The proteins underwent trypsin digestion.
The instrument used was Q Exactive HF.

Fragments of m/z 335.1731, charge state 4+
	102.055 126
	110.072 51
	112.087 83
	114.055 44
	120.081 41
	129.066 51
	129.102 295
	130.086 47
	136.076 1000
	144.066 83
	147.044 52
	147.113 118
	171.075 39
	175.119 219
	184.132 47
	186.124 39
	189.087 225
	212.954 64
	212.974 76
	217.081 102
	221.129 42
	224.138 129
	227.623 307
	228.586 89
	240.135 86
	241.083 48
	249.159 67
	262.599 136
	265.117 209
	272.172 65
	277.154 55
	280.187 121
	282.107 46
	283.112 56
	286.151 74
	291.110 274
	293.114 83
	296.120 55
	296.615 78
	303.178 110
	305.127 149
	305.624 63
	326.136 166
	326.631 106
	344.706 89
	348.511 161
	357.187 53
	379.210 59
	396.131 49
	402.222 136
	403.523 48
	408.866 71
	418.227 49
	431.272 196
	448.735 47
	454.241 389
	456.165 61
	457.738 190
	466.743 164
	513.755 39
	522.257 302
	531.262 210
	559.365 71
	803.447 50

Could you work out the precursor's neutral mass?
1336.663 Da, obtained as 4 × (m/z − 1.00728).

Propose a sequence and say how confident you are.
1. IYEEDEKKQR (confidence 0.99)

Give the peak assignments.
136.08  immonium Y
522.26  y8-H2O++
175.12  y1
531.26  y8++
431.27  y3
457.74  y7-H2O++
466.74  y7++
402.22  y6++
102.06  immonium E
280.19  y4++
303.18  y2
344.71  y5++
112.09  immonium R-NH3
286.15  y2-NH3
559.37  y4
408.87  y9+++
249.16  a2
277.15  b2

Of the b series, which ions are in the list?
b2.

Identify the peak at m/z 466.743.
The ion y7++ accounts for m/z 466.743: the last 7 residues (EDEKKQR), charge 2+.

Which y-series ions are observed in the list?
y1, y2, y3, y4, y5, y6, y7, y8 and y9.